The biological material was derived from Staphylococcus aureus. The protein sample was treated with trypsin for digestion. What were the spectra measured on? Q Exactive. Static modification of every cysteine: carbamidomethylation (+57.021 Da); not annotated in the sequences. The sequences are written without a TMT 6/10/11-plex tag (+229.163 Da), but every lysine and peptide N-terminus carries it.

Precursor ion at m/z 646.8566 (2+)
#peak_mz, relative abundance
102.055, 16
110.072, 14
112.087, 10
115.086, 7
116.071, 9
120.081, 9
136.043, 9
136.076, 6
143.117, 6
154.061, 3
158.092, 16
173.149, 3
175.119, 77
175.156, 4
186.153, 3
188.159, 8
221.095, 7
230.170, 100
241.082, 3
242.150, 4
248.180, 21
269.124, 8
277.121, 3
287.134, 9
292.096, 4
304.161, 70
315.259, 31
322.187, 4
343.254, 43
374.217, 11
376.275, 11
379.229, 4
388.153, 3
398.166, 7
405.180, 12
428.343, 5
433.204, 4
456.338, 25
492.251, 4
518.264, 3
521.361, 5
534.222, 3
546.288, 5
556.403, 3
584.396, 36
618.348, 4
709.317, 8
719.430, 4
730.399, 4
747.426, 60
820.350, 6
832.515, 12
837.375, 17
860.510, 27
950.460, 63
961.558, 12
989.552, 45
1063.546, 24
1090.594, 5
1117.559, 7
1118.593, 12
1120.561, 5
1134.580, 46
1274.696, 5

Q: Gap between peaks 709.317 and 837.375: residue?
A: With a residue mass of 128.059, glutamine (Q) matches the gap of 128.058.

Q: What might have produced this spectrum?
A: IIQM[Dioxidation]LEER 0.90

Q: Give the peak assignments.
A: 175.119 = y1; 304.161 = y2; 433.204 = y3; 546.288 = y4; 709.317 = y5; 837.375 = y6; 950.460 = y7; 343.254 = b1; 456.338 = b2; 584.396 = b3; 747.426 = b4; 860.510 = b5; 989.552 = b6; 1118.593 = b7; 158.092 = y1-NH3; 287.134 = y2-NH3; 820.350 = y6-NH3; 730.399 = b4-NH3; 315.259 = a1; 428.343 = a2; 556.403 = a3; 719.430 = a4; 832.515 = a5; 961.558 = a6; 1090.594 = a7; 242.150 = internal IQ; 277.121 = internal M[Dioxidation]L; 292.096 = internal QM[Dioxidation]; 405.180 = internal IQM[Dioxidation]; 518.264 = internal IQM[Dioxidation]L; 534.222 = internal QM[Dioxidation]LE; 102.055 = E immonium; 112.087 = R-NH3 immonium; 230.170 = cleaved tag

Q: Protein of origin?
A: Global transcriptional regulator CodY (codY, P63843), residues 62 to 69.

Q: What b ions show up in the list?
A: b1, b2, b3, b4, b5, b6 and b7.